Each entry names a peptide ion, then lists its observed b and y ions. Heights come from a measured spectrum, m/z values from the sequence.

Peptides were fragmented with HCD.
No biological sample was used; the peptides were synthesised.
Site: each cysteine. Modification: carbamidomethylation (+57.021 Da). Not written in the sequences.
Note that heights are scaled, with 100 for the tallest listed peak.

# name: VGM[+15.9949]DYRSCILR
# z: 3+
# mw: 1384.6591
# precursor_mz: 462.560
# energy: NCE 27
Mass         Relative     label
157.097      5            b2
175.119      3            y1
288.203      1            y2
304.133      1            b3
401.287      1            y3
402.729      2            y6^2
419.159      2            b4
484.261      27           y7^2
541.774      16           y8^2
615.292      21           y9^2
643.803      100          y10^2
648.350      1            y5

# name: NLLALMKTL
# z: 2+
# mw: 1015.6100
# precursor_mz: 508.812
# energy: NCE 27
Mass         Relative     label
132.102      8            y1
228.134      77           b2
233.150      14           y2
303.188      1            y5^2
341.218      56           b3
361.245      20           y3
392.741      1            b7^2
395.249      5            y7^2
412.255      19           b4
443.265      1            b8^2
451.791      2            y8^2
492.285      23           y4
525.340      9            b5
605.369      34           y5
656.380      5            b6
676.406      92           y6
784.475      3            b7
789.490      100          y7
885.523      9            b8
902.574      1            y8

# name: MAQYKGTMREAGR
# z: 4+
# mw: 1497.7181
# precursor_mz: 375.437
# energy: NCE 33
Mass         Relative     label
175.119      13           y1
203.085      2            b2
232.140      3            y2
294.664      2            y5^2
303.178      14           y3
331.143      1            b3
335.847      2            y9^3
340.165      1            b6^2
360.185      10           y6^2
390.201      2            y10^3
410.708      10           y7^2
432.220      11           y4
432.887      1            y11^3
439.219      100          y8^2
442.209      1            b12^3
456.566      7            y12^3
503.267      56           y9^2
534.260      1            b9^2
584.798      87           y10^2
648.828      5            y11^2
877.431      1            y8

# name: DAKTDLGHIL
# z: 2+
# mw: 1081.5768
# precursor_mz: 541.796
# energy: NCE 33
Mass         Relative     label
132.102      5            y1
187.071      5            b2
245.186      19           y2
315.166      4            b3
351.177      1            b7^2
382.245      8            y3
384.716      1            y7^2
416.214      7            b4
419.706      100          b8^2
439.266      7            y4
448.764      17           y8^2
476.248      12           b9^2
484.282      10           y9^2
531.241      6            b5
552.350      6            y5
644.325      2            b6
667.377      5            y6
701.346      15           b7
768.425      15           y7
838.405      17           b8
896.520      3            y8
951.489      1            b9

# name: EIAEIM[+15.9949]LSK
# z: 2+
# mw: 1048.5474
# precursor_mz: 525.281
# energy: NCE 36
Mass         Relative     label
147.113      22           y1
234.145      58           y2
243.134      26           b2
304.178      2            y5^2
314.171      26           b3
347.229      57           y3
494.264      69           y4
556.298      2            b5
607.348      100          y5
736.391      45           y6
807.428      90           y7

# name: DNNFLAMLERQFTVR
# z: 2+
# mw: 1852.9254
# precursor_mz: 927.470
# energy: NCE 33
Mass         Relative     label
175.119      30           y1
230.077      8            b2
274.187      3            y2
344.120      11           b3
491.188      13           b4
604.273      3            b5
650.362      4            y5
755.914      4            y12^2
806.463      4            y6
812.935      30           y13^2
869.956      100          y14^2
1250.667     3            y10